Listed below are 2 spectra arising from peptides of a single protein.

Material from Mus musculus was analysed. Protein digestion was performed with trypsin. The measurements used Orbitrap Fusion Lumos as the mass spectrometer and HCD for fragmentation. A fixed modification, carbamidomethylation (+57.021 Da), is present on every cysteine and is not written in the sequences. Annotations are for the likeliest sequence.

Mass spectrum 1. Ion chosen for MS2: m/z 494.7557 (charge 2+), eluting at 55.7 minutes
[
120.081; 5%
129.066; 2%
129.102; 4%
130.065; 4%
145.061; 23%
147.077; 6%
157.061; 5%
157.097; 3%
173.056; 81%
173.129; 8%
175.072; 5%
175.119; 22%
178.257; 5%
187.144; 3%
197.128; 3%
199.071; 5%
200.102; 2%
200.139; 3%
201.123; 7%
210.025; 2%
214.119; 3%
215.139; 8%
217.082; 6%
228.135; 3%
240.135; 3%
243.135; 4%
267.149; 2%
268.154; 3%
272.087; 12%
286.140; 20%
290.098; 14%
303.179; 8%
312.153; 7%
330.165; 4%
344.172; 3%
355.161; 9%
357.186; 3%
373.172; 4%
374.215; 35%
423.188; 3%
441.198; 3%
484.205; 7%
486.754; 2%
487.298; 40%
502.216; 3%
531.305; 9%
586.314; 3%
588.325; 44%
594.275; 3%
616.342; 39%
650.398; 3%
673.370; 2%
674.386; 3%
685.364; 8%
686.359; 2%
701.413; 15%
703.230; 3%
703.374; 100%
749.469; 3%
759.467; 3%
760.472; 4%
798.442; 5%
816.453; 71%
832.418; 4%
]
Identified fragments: 175.119 y1, 303.179 y2, 374.215 y3, 487.298 y4, 616.342 y5, 703.374 y6, 816.453 y7, 173.056 b1, 286.140 b2, 373.172 b3, 502.216 b4, 357.186 y3-17, 685.364 y6-18, 798.442 y7-18, 355.161 b3-18, 484.205 b4-18, 145.061 a1, 173.129 LS-28 internal, 199.071 SE-18 internal, 200.102 AQ internal, 201.123 LS internal, 215.139 EI-28 internal, 217.082 SE internal, 243.135 EI internal, 330.165 LSE internal
Match: [Carbamyl]-ELSEIAQR (prob. 0.90)

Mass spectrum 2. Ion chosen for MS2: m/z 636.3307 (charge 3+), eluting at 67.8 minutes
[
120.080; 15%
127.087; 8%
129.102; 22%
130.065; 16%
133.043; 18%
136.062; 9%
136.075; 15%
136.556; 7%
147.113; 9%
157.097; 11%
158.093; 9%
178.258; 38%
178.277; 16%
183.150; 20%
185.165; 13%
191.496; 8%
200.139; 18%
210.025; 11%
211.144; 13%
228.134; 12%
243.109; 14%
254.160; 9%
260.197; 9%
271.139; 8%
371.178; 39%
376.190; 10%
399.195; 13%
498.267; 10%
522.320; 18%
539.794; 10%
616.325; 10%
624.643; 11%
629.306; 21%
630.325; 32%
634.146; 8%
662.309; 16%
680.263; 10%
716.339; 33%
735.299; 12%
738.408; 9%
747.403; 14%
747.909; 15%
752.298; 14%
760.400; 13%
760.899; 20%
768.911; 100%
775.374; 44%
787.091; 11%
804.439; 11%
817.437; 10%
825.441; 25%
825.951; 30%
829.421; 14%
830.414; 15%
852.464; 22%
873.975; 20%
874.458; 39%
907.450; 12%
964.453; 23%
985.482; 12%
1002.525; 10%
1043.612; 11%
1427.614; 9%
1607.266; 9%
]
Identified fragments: 629.306 y5, 716.339 y6, 829.421 y7, 768.911 y12(2+), 825.441 y13(2+), 873.975 y14(2+), 371.178 b3, 907.450 b7, 539.794 b8(2+), 158.093 y1-17, 760.400 y12-17(2+), 133.043 a1, 630.325 prec-18(3+), 120.080 imm. F, 136.075 imm. Y, 760.899 y12-17(2+)+i
Match: CPLPRPWK[Carbamyl]LSFSYGR (prob. 0.85); or another sequence or form (prob. 0.15)

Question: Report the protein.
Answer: Fructose-bisphosphate aldolase B (Aldob, Q91Y97).

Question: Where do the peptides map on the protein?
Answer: ELSEIAQR (15-22), CPLPRPWKLSFSYGR (290-304).

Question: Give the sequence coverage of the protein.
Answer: Out of 364 residues, 23; that is 6%.